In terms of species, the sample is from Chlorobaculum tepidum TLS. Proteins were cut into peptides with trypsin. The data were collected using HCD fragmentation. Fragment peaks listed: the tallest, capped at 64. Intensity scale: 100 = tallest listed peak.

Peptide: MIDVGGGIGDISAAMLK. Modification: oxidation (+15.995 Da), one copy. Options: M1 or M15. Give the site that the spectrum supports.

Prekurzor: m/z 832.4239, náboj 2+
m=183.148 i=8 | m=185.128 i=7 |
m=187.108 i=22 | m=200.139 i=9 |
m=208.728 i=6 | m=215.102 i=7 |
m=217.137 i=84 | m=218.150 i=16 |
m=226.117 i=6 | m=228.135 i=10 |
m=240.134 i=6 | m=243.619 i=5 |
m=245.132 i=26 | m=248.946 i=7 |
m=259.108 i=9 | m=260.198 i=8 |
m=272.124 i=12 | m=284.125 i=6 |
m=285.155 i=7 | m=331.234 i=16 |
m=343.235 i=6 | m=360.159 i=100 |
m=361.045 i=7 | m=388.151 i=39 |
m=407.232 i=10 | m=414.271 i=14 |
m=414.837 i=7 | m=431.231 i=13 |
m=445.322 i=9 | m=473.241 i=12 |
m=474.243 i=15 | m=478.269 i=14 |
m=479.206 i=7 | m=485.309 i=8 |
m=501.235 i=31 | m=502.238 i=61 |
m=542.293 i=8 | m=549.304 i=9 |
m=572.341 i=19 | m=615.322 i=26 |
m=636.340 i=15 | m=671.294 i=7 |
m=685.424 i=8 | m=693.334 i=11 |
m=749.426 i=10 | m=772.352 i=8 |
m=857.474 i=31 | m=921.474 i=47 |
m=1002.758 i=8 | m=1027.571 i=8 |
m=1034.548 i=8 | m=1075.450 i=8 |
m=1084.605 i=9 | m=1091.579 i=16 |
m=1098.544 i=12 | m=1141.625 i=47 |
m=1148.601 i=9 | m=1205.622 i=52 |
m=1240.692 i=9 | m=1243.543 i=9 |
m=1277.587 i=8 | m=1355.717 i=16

Site = M15; peptide = MIDVGGGIGDISAAM(ox)LK. Judged by b(3) at 360.159, y(9) at 921.474 and y(13) at 1205.622, the fit is to M15 and not to M1.

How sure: 99%
Annotated peaks: a(2) at 217.14, int GGI at 228.14, b(2) at 245.13, y(2) at 260.20, int DVG at 272.12, int GGGI at 285.16, y(3)-CH4SO at 343.24, b(3) at 360.16, y(3) at 407.23, y(4)-CH4SO at 414.27, y(4) at 478.27, y(5)-CH4SO at 485.31, y(5) at 549.30, y(6)-CH4SO at 572.34, y(6) at 636.34, y(7)-CH4SO at 685.42, y(7) at 749.43, y(9)-CH4SO at 857.47, y(9) at 921.47, y(10) at 1034.55, y(12)-CH4SO at 1084.61, y(11) at 1091.58, y(13)-CH4SO at 1141.63, y(12) at 1148.60, y(13) at 1205.62, y(14)-CH4SO at 1240.69, y(15)-CH4SO at 1355.72